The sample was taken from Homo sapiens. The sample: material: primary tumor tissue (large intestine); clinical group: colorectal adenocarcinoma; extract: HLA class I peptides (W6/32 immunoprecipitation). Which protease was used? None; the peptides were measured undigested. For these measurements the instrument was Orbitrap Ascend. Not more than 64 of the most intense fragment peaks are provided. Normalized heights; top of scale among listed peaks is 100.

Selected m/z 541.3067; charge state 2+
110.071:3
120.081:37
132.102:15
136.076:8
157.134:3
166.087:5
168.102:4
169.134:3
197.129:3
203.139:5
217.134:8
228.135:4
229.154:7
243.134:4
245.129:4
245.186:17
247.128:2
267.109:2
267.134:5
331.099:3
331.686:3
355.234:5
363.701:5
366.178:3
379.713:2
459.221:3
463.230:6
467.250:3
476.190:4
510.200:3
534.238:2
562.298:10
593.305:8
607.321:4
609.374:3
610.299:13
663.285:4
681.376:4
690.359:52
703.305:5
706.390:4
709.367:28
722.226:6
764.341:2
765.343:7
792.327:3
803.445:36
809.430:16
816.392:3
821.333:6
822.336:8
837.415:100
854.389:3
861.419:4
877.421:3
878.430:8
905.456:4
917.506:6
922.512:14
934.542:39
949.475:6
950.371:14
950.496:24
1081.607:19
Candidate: FPVEHVQLL
Confidence: 99%
Mods: none
Precursor error: +1.9 ppm
Matched intensity: 45%
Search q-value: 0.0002
Protein match: ATP-dependent RNA helicase DHX58 (DHX58, Q96C10)
Species: Homo sapiens
Order taken from the database: V3-E4
Peak annotations: PVEHVQ internal (690.359), y8 (934.542), imm(F) (120.081), b6 (709.367), p (1081.607), y2 (245.186), y1 (132.102), b5 (610.299), PVEHV internal (562.298), a2 (217.134), y8-NH3 (917.506), PVEH internal (463.230), y3-H2O (355.234), b2 (245.129), a6 (681.376), VQ internal (228.135), PV internal (197.129), VEH internal (366.178), imm(H) (110.071), PV-CO internal (169.134), b8-NH3(2+) (467.250), y5 (609.374), EH internal (267.109)